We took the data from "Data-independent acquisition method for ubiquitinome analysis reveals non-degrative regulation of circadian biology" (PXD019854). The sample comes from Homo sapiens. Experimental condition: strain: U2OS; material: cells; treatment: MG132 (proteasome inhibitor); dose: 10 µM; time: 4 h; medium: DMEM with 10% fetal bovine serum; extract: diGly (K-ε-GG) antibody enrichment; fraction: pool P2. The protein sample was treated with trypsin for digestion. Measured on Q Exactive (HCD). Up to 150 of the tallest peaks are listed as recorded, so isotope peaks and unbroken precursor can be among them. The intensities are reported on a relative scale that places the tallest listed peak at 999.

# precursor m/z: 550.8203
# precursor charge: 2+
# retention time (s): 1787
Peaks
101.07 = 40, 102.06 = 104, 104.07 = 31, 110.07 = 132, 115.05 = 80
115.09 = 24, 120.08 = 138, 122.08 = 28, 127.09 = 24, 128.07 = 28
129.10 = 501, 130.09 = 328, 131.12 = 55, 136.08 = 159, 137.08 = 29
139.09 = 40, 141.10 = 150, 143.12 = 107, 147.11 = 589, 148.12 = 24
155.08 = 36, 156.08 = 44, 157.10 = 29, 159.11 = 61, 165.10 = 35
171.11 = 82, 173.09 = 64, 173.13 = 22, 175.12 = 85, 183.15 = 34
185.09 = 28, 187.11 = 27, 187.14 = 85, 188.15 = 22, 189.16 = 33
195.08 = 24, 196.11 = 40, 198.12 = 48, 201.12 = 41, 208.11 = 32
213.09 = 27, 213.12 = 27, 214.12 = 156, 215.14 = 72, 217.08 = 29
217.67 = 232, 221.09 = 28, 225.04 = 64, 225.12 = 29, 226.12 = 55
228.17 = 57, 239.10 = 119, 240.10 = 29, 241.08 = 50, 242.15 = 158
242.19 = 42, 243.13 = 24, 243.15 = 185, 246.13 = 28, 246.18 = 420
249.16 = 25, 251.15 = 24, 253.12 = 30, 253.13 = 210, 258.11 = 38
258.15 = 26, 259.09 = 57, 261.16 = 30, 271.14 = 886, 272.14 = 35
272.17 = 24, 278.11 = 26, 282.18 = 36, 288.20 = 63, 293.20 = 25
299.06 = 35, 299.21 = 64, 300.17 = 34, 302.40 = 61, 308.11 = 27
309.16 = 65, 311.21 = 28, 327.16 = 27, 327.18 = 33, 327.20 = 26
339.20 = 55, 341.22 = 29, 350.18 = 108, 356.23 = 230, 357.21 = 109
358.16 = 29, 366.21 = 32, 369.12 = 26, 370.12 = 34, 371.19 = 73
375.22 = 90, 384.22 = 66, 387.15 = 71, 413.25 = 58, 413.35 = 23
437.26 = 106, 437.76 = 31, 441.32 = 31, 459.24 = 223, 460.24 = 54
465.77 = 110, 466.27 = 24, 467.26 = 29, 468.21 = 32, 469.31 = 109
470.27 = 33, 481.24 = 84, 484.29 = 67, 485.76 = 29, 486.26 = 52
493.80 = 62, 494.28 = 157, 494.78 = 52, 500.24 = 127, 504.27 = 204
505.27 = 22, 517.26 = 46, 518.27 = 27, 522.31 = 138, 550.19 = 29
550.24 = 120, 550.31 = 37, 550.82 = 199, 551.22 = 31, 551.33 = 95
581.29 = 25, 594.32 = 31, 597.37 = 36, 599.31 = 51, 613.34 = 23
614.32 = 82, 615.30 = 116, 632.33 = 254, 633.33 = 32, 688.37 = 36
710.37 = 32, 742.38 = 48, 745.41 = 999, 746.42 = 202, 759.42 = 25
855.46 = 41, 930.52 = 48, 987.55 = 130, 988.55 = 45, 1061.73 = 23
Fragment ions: y1 = 147.11; y2 = 246.18; y3 = 375.22; y4 = 504.27; y5 = 632.33; y6 = 745.41; y7 = 987.55; y7^2 = 494.28; b2 = 356.23; b3 = 469.31; b4 = 597.37; b6 = 855.46; y1-H2O = 129.10; y1-NH3 = 130.09; y2-H2O = 228.17; y3-H2O = 357.21; y4-H2O = 486.26; y5-H2O = 614.32; y5-NH3 = 615.30; y7-NH3^2 = 485.76; b2-NH3 = 339.20; a3 = 441.32; prec^2 = 550.82; EEV internal = 358.16; LQE internal = 371.19; QEE internal = 387.15; K[+114.0429]LQ internal = 484.29; LQEE internal = 500.24; K[+114.0429]LQE internal = 613.34; imm Q = 101.07; imm E = 102.06; y1 13C = 148.12; y7^2 13C = 494.78; y4 13C = 505.27; y5 13C = 633.33; y6 13C = 746.42; y7 13C = 988.55
Candidates:
1) LK[+114.0429]LQEEVK (99%)
Precursor error: +2.1 ppm
Matched intensity: 44%
Precursor neutral mass: 1099.626 Da
Residues whose order the peaks leave open: none